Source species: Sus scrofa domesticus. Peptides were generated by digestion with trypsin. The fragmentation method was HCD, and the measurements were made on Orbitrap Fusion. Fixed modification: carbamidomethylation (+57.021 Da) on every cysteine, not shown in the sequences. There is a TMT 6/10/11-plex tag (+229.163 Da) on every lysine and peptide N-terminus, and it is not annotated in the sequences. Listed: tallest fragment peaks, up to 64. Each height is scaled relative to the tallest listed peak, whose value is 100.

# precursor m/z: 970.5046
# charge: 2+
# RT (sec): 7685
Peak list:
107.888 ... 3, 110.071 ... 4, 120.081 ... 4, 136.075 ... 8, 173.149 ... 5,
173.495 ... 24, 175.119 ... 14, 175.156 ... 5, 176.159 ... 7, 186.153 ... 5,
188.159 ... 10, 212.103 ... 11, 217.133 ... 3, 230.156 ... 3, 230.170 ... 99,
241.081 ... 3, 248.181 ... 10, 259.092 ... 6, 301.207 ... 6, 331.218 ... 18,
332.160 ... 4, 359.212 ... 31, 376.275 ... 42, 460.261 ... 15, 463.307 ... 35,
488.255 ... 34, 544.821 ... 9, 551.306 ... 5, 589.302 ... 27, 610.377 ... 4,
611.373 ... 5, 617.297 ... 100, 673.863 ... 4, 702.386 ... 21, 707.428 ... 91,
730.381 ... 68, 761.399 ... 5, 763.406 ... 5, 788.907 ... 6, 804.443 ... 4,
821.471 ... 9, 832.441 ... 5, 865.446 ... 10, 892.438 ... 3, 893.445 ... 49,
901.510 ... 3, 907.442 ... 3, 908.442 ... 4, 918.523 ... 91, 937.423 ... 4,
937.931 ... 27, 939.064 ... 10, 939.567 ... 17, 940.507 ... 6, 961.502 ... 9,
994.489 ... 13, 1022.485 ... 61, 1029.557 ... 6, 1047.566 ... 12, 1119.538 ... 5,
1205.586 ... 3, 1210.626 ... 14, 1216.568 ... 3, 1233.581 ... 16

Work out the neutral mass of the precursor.
It comes to 1938.995 Da, via (m/z − 1.00728) × 2.

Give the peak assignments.
376.275 (y1 +K) | 463.307 (y2 +S) | 610.377 (y3 +F) | 707.428 (y4 +P) | 821.471 (y5 +N) | 918.523 (y6 +P) | 1047.566 (y7 +E) | 1210.626 (y8 +Y) | 359.212 (b1 +E) | 488.255 (b2 +E) | 617.297 (b3 +E) | 730.381 (b4 +I) | 893.445 (b5 +Y) | 1022.485 (b6 +E) | 1119.538 (b7 +P) | 1233.581 (b8 +N) | 804.443 (y5-NH3) | 1029.557 (y7-H2O) | 331.218 (a1) | 460.261 (a2) | 589.302 (a3) | 702.386 (a4) | 865.446 (a5) | 994.489 (a6) | 1205.586 (a8) | 961.502 (prec-H2O^2+) | 212.103 (PN internal) | 241.081 (EE-H2O internal) | 259.092 (EE internal) | 332.160 (PFS internal) | 120.081 (Imm-F) | 136.075 (Imm-Y) | 230.170 (tag ion)

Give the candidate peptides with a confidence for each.
EEEIYEPNPFSK (0.99)

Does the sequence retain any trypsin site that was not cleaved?
No missed sites.